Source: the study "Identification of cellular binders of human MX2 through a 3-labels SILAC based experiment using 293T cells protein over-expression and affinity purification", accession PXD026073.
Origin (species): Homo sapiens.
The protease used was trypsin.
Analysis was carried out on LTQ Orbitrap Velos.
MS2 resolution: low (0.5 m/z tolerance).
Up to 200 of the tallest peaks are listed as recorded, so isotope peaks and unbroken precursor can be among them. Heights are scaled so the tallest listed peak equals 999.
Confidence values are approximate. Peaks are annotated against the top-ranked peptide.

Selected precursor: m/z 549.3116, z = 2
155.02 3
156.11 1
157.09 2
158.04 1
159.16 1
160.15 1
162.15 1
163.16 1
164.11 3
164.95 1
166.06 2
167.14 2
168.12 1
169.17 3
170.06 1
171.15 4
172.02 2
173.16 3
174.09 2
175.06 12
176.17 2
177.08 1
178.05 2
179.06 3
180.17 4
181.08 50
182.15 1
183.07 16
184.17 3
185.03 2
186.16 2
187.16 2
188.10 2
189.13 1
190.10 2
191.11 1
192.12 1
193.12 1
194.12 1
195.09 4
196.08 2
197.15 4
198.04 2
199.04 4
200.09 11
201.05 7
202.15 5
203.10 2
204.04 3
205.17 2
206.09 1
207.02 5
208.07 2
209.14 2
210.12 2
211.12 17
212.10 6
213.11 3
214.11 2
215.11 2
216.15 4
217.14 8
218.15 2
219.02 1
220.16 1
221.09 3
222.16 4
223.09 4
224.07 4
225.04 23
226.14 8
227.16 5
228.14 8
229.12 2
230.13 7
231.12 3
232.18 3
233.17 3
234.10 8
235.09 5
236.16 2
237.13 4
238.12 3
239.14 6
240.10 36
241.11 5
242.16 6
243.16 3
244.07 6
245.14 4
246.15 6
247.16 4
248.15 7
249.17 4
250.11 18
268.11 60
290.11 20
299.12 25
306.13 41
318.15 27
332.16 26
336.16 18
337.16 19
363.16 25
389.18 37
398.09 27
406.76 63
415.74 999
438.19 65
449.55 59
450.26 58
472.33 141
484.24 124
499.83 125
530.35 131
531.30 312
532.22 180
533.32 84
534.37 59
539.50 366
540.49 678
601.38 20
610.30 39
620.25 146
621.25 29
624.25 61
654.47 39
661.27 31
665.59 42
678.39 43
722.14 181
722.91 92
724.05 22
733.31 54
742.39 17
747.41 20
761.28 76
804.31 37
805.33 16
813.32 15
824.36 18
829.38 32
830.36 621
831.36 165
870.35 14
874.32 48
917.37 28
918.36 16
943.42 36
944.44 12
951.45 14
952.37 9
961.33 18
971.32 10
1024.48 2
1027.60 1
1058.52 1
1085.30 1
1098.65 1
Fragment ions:
415.74,y7²⁺
540.49,parent-H2O²⁺
830.36,y7
831.36,y7 iso1
620.25,y5
472.33,y8²⁺
268.11,b3
733.31,y6
181.08,y1
240.10,a3
943.42,y8
621.25,y5 iso1
917.37,b9
318.15,y2
918.36,b9 iso1
944.44,y8 iso1
Rank 1: GPLPLSSQHR(+6.02)
Estimated confidence: 99%
Modifications: a heavy SILAC label on R10
Molecular formula: C41[13C]6H78N16O14
Precursor error: +0.2 ppm
Bonds covered: 6 of 9
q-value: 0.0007
Protein's organism: Homo sapiens
Observed mass: 1096.609 Da
Residues the ladder does not order: G1-P2, S6-Q8